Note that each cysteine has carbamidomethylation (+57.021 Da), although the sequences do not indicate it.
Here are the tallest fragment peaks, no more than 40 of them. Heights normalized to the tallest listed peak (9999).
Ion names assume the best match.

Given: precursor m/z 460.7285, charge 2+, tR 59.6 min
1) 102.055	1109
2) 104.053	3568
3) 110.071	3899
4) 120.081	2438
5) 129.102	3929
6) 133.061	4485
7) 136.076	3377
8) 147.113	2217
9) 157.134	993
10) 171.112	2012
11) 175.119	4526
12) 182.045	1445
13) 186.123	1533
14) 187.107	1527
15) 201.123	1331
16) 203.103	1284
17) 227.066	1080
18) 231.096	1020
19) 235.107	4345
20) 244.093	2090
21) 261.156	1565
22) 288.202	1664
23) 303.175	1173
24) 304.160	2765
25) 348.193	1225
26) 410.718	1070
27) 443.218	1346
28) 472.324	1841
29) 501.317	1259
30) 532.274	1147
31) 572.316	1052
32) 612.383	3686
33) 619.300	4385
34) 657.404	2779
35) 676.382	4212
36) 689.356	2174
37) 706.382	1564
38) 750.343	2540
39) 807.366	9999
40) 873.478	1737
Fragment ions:
- 102.055: imm(E)
- 104.053: imm(M)
- 171.112: b2
- 175.119: y1
- 304.160: y2
- 532.274: y4
- 619.300: y5
- 750.343: y6
- 807.366: y7
Top candidate: IGMSLDER, 50%; LGMSLDER, 50%
Precursor neutral mass: 919.442 Da

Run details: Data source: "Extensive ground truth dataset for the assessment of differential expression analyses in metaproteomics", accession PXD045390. Protein digestion was performed with trypsin. Measured on Orbitrap Exploris 480 (HCD).